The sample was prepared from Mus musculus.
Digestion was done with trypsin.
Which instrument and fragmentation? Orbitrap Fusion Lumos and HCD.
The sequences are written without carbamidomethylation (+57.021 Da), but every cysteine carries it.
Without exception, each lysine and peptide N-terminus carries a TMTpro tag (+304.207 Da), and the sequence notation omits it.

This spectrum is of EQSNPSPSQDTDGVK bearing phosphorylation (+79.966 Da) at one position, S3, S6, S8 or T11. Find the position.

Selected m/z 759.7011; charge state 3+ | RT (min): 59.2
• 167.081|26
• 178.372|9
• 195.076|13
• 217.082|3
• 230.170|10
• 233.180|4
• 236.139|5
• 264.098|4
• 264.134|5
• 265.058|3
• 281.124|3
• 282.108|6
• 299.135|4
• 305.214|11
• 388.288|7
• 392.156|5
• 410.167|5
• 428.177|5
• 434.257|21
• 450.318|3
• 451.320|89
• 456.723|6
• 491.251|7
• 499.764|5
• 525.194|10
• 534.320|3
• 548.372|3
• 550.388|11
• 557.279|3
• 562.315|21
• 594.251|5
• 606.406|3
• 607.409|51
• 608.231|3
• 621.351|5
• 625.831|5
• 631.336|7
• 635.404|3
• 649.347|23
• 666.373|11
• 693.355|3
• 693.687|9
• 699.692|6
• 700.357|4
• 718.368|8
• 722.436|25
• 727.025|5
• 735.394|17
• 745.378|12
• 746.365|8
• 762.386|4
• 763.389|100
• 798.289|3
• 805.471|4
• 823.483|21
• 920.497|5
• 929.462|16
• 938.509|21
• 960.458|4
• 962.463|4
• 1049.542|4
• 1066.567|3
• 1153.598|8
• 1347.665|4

The modified residue is S6: EQSNPS[Phospho]PSQDTDGVK. Supporting ion data: y9^2+ at 625.831 and y8 at 1153.598. Fit: S6, not S8. Take b3 at 649.347 and b4 at 763.389: this evidence fits S6 and not S3. For y5 at 823.483, y6 at 938.509 and y8 at 1153.598, S6 gives a match and placement on T11 gives none.

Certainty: very strong, 99%
Peak labels:
int DT	217.08
int PS[Phospho]	265.06
int SNP-H2O	281.12
int SNP	299.14
whole tag	305.21
int PSQD	428.18
b1	434.26
y1	451.32
a2	534.32
y2	550.39
b2	562.32
y3	607.41
a3	621.35
y9^2+	625.83
b3-H2O	631.34
b3	649.35
y4	722.44
a4	735.39
b4-H2O	745.38
b4-NH3	746.37
b4	763.39
y5-H2O	805.47
y5	823.48
y6-H2O	920.50
b6-H3PO4	929.46
y6	938.51
y7-NH3	1049.54
y7	1066.57
y8	1153.60